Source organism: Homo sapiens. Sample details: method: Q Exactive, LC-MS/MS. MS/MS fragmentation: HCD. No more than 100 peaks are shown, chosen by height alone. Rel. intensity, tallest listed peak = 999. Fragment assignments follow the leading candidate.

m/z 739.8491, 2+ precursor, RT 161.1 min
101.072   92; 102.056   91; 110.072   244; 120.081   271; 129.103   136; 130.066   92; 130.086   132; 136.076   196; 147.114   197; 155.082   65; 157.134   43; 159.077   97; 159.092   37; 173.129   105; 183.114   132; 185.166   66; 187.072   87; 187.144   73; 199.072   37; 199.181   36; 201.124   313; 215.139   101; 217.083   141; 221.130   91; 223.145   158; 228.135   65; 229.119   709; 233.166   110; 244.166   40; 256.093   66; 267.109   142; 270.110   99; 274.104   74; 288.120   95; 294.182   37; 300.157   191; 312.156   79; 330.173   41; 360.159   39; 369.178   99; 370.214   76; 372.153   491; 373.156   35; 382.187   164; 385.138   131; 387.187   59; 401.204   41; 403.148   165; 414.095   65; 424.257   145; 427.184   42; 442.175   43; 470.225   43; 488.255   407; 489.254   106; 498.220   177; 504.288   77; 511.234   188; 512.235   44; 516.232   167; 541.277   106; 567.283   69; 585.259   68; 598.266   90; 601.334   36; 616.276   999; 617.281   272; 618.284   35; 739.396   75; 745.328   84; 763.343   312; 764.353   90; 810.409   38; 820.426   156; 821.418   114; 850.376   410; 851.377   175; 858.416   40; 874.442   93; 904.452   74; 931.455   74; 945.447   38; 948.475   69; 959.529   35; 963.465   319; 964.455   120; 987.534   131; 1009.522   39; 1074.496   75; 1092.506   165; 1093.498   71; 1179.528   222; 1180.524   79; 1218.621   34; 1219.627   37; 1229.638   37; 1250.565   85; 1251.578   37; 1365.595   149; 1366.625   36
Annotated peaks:
372.153  y3 +HES
616.276  y5 +PF
763.343  y6 +F
850.376  y7 +S
963.465  y8 +L
1092.506  y9 +E
1179.528  y10 +S
1250.565  y11 +A
1365.595  y12 +D
229.119  b2 +ID
300.157  b3 +A
387.187  b4 +S
516.232  b5 +E
217.083  y2-H2O
598.266  y5-H2O
745.328  y6-H2O
945.447  y8-H2O
1074.496  y9-H2O
369.178  b4-H2O
498.220  b5-H2O
201.124  a2
159.077  AS internal
187.072  DA internal
256.093  DAS-H2O internal
267.109  HE internal
270.110  ASE-H2O internal
274.104  DAS internal
288.120  ASE internal
382.187  PFH internal
401.204  ASEL internal
403.148  DASE internal
511.234  PFHE internal
102.056  Imm-E
110.072  Imm-H
120.081  Imm-F
373.156  y3 M+1
512.235  PFHE internal M+1
617.281  y5 M+1
618.284  y5 M+2
764.353  y6 M+1
851.377  y7 M+1
1180.524  y10 M+1
1251.578  y11 M+1
Best candidate: IDASELSFPFHES - firm, 99%
Protein match: Lamina-associated polypeptide 2, isoform alpha (TMPO, P42166); Protein positions: 485-497; Species: Homo sapiens; Measured neutral mass: 1477.684 Da